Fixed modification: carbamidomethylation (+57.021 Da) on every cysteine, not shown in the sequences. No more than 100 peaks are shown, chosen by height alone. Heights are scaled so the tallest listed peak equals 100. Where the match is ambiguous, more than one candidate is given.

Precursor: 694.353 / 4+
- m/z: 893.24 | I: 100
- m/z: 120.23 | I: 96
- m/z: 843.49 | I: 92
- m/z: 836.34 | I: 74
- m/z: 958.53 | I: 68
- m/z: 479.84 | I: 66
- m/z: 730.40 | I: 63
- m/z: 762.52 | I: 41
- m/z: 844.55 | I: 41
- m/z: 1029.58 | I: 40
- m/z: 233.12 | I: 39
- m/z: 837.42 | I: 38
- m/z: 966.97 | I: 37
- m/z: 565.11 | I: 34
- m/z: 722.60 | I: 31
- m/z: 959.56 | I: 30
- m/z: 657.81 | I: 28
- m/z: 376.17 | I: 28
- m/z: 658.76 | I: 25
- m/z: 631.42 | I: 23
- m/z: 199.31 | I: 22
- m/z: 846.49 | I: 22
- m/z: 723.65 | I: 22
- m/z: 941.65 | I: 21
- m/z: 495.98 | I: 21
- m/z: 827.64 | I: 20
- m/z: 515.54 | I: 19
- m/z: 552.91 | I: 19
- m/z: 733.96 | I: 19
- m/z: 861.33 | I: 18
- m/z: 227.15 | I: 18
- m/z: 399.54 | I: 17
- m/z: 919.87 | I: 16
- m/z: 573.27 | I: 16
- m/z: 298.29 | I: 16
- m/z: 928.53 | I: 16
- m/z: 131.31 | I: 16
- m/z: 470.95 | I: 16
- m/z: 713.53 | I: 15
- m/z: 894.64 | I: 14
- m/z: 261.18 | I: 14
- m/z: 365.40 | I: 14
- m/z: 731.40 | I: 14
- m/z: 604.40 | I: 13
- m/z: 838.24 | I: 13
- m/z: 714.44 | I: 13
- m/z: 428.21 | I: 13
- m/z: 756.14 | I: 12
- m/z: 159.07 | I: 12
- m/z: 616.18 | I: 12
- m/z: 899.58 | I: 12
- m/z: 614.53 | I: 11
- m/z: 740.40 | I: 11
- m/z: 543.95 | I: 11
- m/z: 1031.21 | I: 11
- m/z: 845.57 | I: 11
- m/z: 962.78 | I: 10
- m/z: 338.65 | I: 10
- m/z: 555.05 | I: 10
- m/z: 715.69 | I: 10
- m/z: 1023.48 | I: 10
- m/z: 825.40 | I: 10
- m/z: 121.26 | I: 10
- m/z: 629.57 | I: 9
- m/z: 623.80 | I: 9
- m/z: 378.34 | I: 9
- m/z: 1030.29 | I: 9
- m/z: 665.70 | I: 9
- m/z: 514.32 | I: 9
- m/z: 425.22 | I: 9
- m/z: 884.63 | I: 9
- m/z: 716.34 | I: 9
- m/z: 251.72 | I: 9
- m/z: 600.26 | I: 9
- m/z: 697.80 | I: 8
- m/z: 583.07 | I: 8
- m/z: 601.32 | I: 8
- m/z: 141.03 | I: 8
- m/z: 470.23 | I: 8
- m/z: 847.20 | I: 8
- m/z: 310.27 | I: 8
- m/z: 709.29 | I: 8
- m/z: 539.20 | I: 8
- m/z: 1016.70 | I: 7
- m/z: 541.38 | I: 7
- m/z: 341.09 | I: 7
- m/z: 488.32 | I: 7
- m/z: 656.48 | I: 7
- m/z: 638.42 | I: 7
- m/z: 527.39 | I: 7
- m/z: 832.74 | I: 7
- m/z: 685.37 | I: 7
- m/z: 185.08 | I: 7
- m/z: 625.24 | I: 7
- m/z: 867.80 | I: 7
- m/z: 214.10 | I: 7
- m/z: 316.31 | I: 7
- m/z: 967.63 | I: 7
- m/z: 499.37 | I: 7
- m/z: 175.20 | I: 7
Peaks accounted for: 893.24 is y16^2 | 120.23 is immonium F | 843.49 is b9 | 836.34 is y15^2 | 958.53 is y8 | 479.84 is y8^2 | 730.40 is b8 | 844.55 is b9+i | 1029.58 is y9 | 966.97 is y17^2 | 565.11 is y10^2 | 722.60 is y13^2 | 959.56 is y8+i | 631.42 is y5 | 495.98 is b10^2 | 861.33 is y7 | 731.40 is b8+i | 159.07 is b2 | 488.32 is a6 | 499.37 is b6-NH3 | 175.20 is y1
Best match: SAASKADVIFLDLEDAVAPDDKEQAR
Confidence: 0.99
PTMs: none | Elemental formula: C119H192N32O44 | Share of listed intensity explained: 46% | Protein match: CoA ester lyase (mclA, P71503) | Residues: 31-56 | Taxon: Methylorubrum extorquens

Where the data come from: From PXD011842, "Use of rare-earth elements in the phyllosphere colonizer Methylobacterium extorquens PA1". The sample under study is from Methylorubrum extorquens PA1. Experimental condition: strain: PA1; material: bacterial cells. The proteins were cleaved with trypsin. Which instrument and fragmentation? Orbitrap Fusion and HCD. Fragments were measured at unit resolution, so match them within 0.5 m/z.